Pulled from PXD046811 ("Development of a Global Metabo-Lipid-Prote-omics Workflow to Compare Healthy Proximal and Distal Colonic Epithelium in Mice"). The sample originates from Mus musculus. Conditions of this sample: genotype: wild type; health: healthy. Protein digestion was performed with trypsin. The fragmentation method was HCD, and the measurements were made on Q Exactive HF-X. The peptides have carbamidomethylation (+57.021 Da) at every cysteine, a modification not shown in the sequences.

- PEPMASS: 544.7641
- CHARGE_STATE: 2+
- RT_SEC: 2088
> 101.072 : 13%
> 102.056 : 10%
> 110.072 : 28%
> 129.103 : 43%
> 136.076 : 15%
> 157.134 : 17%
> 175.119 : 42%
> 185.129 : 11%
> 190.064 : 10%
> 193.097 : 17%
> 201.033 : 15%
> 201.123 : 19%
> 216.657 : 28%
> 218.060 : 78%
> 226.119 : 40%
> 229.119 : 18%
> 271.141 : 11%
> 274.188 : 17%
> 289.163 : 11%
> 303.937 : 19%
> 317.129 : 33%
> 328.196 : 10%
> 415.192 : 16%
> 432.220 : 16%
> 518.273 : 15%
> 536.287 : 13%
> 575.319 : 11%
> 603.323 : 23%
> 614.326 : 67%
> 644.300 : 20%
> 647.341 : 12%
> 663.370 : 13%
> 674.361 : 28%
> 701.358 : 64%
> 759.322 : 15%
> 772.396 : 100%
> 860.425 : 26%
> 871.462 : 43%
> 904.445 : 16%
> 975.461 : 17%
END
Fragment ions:
102.06 Imm-E
175.12 y1
190.06 a2
201.12 VE-28 internal
218.06 b2
229.12 VE internal
289.16 y3
317.13 b3
614.33 y6
701.36 y7
772.40 y8
871.46 y9
Sequence: GCVASPVEGGR
ID confidence: firm, 99%
Alternatives: none
Mods: only the fixed ones; Calculated mass: 1087.5080 Da; Matched intensity: 48%; Bond coverage: 6 of 10; From protein: Synaptopodin-2 (Synpo2, Q91YE8); Protein positions: 296-306; Protein's organism: Mus musculus; Observed mass: 1087.514 Da